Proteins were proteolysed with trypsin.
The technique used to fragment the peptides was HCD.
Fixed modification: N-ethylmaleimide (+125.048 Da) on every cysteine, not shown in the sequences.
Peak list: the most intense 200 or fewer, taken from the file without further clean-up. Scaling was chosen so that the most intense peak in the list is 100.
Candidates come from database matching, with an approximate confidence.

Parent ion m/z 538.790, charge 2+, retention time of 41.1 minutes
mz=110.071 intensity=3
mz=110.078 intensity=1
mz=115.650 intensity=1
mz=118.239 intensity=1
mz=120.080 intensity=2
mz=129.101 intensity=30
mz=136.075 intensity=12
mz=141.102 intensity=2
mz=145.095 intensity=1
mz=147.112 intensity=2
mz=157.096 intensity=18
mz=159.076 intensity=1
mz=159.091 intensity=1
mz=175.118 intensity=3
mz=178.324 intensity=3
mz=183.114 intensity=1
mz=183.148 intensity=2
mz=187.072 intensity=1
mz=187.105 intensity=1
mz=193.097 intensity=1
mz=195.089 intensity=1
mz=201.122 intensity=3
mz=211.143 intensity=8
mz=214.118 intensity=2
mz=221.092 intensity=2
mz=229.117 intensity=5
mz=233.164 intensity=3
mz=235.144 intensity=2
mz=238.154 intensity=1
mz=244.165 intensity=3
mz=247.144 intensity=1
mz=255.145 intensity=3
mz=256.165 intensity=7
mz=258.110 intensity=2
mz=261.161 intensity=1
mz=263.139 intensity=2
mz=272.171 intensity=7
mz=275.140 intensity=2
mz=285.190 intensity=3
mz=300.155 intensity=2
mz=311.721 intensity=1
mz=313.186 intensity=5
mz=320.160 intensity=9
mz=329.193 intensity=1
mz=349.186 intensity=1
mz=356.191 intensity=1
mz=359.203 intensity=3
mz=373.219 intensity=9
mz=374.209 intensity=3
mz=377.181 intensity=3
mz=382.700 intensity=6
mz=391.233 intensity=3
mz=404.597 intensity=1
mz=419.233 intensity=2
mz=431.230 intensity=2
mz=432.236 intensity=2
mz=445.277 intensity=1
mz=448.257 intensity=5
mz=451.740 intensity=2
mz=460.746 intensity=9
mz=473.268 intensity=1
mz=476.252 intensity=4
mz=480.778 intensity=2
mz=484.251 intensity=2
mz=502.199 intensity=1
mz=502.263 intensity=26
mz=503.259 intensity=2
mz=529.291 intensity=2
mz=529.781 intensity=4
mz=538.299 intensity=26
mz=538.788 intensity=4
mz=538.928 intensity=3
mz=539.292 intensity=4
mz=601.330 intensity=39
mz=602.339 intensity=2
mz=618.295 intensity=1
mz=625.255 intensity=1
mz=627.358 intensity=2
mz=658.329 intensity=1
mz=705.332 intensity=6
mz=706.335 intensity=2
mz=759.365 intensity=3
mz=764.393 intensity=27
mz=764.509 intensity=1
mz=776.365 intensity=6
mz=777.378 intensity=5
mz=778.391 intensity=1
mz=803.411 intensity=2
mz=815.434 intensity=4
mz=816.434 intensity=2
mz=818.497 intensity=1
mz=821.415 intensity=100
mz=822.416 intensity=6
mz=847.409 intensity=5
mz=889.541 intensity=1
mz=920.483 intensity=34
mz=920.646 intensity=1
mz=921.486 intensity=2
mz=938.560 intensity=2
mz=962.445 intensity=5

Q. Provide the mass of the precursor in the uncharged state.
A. M = (m/z − 1.00728) × 2 = 1075.565 Da.

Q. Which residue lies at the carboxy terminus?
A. Arginine, R.

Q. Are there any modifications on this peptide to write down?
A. Nope.

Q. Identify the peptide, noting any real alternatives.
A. GVVGYVETPR
Estimated confidence: 99%
Also possible: none

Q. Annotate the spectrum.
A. y7+ = 821.415; y5+ = 601.330; y8+ = 920.483; a2+ = 129.101; y6+ = 764.393; y4+ = 502.263; b2+ = 157.096; imm. Y = 136.075; y3+ = 373.219; internal-VGY = 320.160; y8++ = 460.746; b3+ = 256.165; y2+ = 272.171; y6++ = 382.700; y7+ iso1 = 822.416; a5+ = 448.257; internal-VE = 229.117; b4+ = 313.186; p++ = 538.788; p++ iso1 = 539.292; p-H2O++ = 529.781; b5+ = 476.252; y1+ = 175.118; internal-VE-CO = 201.122; y2-NH3+ = 255.145; a4+ = 285.190; y4-H2O+ = 484.251; internal-YV-CO = 235.144; y8+ iso1 = 921.486; y8-H2O++ = 451.740; y5+ iso1 = 602.339; internal-YV = 263.139; y7-H2O+ = 803.411; internal-GY = 221.092; b3-H2O+ = 238.154; y3-NH3+ = 356.191; internal-GY-CO = 193.097

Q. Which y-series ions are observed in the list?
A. y1, y2, y3, y4, y5, y6, y7 and y8.